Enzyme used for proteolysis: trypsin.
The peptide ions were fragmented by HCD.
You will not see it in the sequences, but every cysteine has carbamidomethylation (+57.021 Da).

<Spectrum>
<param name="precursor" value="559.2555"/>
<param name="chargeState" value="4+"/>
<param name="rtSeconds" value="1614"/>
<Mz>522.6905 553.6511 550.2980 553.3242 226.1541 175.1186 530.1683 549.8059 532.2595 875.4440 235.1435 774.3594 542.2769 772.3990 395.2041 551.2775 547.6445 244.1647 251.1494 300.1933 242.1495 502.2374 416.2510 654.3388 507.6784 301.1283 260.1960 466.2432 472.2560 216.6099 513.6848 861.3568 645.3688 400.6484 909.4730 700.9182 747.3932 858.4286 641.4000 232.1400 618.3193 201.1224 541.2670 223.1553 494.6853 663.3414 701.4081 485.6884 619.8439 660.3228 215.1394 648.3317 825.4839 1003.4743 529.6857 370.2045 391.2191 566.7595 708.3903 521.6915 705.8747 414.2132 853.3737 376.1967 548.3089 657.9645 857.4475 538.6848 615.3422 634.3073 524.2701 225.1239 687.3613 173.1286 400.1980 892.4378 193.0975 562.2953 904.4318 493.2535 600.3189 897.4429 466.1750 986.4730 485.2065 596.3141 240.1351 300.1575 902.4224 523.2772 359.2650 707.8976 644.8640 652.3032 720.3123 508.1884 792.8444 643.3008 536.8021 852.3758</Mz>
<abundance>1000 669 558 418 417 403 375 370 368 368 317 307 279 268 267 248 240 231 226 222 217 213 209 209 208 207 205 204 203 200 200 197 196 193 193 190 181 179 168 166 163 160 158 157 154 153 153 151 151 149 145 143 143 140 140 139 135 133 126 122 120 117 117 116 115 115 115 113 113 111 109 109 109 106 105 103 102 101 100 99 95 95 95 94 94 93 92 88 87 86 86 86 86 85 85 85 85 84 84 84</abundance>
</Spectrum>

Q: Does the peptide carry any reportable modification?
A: Modifications to report: none.

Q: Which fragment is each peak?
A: 175.1186 = y1; 232.1400 = y2; 235.1435 = a2; 395.2041 = y3; 400.1980 = b3; 502.2374 = y8++; 532.2595 = y4; 566.7595 = y9++; 643.3008 = y5-NH3; 657.9645 = y16+++; 660.3228 = y5; 774.3594 = y6; 792.8444 = y13++; 861.3568 = y14++; 902.4224 = y7; 1003.4743 = y8

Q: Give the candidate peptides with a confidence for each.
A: VYHLHSDSYETQNQHYGR (prob. 99%)
Likely interfering peptide: SGPKPFSAPKPQTSPSPKPATK, charge 4, m/z 559.56; its peaks: 416.2510 = y4; 641.4000 = y6; 772.3990 = b8; 825.4839 = y8